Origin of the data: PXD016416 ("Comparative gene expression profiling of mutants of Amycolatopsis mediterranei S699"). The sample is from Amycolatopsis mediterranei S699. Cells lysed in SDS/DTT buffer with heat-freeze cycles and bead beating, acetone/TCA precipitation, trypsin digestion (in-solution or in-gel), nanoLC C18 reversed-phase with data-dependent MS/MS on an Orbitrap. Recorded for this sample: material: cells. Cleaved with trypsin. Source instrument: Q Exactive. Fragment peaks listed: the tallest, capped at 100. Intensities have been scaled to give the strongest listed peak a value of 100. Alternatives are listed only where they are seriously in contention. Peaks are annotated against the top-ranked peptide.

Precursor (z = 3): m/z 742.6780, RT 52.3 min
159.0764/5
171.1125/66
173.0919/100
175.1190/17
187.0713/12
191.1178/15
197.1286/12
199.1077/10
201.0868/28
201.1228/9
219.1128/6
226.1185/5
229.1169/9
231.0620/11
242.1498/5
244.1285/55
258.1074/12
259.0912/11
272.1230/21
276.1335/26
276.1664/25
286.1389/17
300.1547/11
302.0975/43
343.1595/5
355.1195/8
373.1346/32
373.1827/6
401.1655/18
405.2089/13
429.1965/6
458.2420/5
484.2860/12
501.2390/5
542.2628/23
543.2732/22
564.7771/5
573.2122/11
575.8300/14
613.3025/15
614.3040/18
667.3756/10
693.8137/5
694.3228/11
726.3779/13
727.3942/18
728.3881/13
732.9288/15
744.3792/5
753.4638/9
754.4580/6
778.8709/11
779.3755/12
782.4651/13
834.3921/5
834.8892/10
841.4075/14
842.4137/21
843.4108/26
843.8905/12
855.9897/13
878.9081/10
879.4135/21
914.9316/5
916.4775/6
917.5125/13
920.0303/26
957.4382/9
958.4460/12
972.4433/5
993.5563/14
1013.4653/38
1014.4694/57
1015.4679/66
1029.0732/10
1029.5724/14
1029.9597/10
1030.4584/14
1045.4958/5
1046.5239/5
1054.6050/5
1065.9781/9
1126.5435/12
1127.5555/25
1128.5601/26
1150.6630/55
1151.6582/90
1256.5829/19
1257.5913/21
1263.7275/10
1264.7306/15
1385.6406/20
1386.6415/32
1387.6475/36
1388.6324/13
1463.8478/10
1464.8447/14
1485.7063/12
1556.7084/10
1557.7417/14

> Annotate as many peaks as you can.
b2 171.1125, y1 175.1190, y2 276.1664, b3 286.1389, b4 401.1655, y3 405.2089, y4 542.2628, y5 613.3025, y6 726.3779, y7 841.4075, y9 1013.4653, y10 1126.5435

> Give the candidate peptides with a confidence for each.
VADDAAEAVEELGDDLAHETR (99%)
Probable co-eluting peptide: TAAFGAFVSLLPGKDGLVHISK (3+), giving b2 173.0919, b3 244.1285, y4 484.2860, y7 753.4638, y14 1463.8478